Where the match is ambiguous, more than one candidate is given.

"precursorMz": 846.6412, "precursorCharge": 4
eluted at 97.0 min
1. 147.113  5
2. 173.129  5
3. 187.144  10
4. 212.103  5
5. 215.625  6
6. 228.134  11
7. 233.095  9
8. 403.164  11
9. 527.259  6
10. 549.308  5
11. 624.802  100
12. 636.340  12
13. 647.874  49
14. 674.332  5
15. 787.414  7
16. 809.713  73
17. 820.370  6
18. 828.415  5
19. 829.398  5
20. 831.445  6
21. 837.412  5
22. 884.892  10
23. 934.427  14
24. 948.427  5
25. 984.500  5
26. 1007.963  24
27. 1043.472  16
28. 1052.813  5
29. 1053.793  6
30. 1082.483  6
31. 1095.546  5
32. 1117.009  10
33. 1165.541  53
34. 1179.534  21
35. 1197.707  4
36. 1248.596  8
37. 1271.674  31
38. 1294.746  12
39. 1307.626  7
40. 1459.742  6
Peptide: VQADQFWLSFEGRPMDDEHPLEEYGLM[Oxidation]K
Posterior probability: 55%
Not ruled out: another sequence or form (prob. 45%)
Assigned peaks:
1. 147.113  5 = y1
2. 173.129  5 = none
3. 187.144  10 = none
4. 212.103  5 = none
5. 215.625  6 = none
6. 228.134  11 = b2
7. 233.095  9 = none
8. 403.164  11 = none
9. 527.259  6 = none
10. 549.308  5 = none
11. 624.802  100 = none
12. 636.340  12 = none
13. 647.874  49 = none
14. 674.332  5 = none
15. 787.414  7 = none
16. 809.713  73 = none
17. 820.370  6 = none
18. 828.415  5 = none
19. 829.398  5 = none
20. 831.445  6 = none
21. 837.412  5 = none
22. 884.892  10 = none
23. 934.427  14 = none
24. 948.427  5 = none
25. 984.500  5 = none
26. 1007.963  24 = y17-H2O++
27. 1043.472  16 = none
28. 1052.813  5 = y26+++
29. 1053.793  6 = none
30. 1082.483  6 = none
31. 1095.546  5 = y9
32. 1117.009  10 = none
33. 1165.541  53 = none
34. 1179.534  21 = none
35. 1197.707  4 = none
36. 1248.596  8 = none
37. 1271.674  31 = none
38. 1294.746  12 = none
39. 1307.626  7 = none
40. 1459.742  6 = none

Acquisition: The sample derives from Bos taurus. Proteolysis was carried out with trypsin. MS/MS on Q Exactive, fragmentation by HCD.